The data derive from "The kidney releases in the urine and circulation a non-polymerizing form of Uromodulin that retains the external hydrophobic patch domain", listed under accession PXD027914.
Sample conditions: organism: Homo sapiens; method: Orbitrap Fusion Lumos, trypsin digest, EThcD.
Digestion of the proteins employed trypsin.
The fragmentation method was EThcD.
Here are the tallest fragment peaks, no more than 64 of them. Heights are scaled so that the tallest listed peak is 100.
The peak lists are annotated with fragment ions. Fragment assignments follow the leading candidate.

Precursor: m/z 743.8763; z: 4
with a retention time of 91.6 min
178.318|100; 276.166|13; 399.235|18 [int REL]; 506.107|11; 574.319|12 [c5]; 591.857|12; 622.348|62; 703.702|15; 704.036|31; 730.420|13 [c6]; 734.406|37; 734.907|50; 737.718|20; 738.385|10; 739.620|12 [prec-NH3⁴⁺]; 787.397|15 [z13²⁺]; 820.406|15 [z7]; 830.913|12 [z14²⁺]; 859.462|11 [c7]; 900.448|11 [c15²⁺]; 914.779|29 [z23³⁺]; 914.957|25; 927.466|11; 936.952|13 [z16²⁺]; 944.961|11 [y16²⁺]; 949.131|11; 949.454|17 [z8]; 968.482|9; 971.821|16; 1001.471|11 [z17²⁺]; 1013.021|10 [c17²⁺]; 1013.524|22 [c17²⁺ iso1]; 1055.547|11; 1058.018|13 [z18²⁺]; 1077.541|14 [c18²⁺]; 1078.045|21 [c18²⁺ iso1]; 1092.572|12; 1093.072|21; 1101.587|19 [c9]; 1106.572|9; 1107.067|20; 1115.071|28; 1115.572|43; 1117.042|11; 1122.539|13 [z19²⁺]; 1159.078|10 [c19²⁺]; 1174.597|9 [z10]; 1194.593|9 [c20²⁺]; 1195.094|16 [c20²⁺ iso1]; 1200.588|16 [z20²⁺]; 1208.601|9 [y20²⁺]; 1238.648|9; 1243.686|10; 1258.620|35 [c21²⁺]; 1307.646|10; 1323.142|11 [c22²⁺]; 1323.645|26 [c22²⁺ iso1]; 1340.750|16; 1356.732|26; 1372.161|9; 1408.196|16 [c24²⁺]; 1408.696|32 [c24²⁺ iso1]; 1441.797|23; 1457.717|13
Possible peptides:
  LTEVNRELEDPSVWNKPEYAQELGR | 0.99
Formula: C130H202N36O44
Calculated monoisotopic mass: 2971.4676 Da
Error: +2.9 ppm
Intensity explained: 42%
Bond coverage: 16 of 24
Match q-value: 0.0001
Neutral mass: 2971.476 Da
Stretches of unproven order: L1-T2, E3-N5, D10-P11, V13-N15, K16-P17, L23-G24